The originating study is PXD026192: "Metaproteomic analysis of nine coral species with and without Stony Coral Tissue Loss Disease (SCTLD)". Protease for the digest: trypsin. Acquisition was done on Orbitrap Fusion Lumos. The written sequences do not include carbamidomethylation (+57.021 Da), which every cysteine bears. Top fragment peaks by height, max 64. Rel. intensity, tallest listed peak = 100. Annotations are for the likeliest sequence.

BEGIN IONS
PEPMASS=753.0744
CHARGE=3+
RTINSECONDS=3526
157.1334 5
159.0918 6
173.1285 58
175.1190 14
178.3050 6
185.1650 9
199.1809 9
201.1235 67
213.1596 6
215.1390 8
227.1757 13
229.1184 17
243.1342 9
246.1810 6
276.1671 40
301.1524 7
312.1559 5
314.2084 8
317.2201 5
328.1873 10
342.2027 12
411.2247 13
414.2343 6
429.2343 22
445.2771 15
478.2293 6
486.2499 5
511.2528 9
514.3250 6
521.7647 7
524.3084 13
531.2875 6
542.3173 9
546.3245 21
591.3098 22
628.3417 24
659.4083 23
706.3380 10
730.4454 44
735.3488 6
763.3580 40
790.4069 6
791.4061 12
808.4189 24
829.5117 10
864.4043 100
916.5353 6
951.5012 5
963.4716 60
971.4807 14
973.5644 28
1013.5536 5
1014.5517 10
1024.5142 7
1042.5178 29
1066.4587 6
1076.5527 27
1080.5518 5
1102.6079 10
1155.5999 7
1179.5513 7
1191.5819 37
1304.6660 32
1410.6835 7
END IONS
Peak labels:
y(8)	730.4454
b(10)	1042.5178
y(11)	973.5644
b(8)	808.4189
y(7)	659.4083
y(6)	546.3245
y(5)	445.2771
b(9)	971.4807
y(12)	1102.6079
y(9)	829.5117
b(5)	511.2528
internal TGAA	301.1524
b(11)	1155.5999
b(10)-H2O	1024.5142
b(14)-H2O	1410.6835
b(8)-H2O	790.4069
y(2)	246.1810
y(3)	317.2201
Sequence: LGPDQPTVYALEGSVAITGAAVK (confident, 99%)
Mods: none
Chemical formula: C101H165N25O33
Monoisotopic mass: 2256.2002 Da
Error: +0.5 ppm
Bonds covered: 13 of 22
Observed mass: 2256.201 Da
Order not fixed by the main ion series: L1-Q5, P6-V8, G13-S14, G19-A20, V22-K23